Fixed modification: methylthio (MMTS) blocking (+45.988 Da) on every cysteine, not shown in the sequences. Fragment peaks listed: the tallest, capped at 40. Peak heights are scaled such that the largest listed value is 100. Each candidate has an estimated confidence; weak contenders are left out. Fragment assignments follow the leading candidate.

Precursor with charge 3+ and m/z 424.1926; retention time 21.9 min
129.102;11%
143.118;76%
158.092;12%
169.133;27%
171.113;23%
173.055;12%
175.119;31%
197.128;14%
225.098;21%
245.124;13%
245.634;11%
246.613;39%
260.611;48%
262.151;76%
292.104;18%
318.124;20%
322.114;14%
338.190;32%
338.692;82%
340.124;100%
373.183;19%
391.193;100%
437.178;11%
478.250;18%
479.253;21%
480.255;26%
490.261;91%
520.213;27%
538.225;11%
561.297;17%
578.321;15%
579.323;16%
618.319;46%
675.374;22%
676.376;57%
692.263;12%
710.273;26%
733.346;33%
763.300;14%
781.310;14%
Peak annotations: y1 (175.119); y2 (262.151); y3 (391.193); y4 (490.261); y4^2+ (245.634); y5 (561.297); y6 (618.319); y7 (733.346); b2 (225.098); b3 (340.124); b4 (437.178); b5 (538.225); b7 (710.273); b8 (781.310); y1-NH3 (158.092); y2-NH3 (245.124); y3-H2O (373.183); b3-H2O (322.114); b5-H2O (520.213); b5-H2O^2+ (260.611); b6-H2O^2+ (318.124); b7-H2O (692.263); b8-H2O (763.300); int(AV-CO) (143.118); int(AV) (171.113); int(DG) (173.055)
Assignment: HSDPTDGAVESR
Estimated probability: 99%
Modified residues: none; Theoretical neutral mass: 1269.5586 Da; Bond coverage: 10 of 11; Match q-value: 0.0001

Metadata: Species: Marchantia polymorpha. Digestion was done with trypsin. Instrument used: Orbitrap Exploris 480. Fragmentation used: HCD.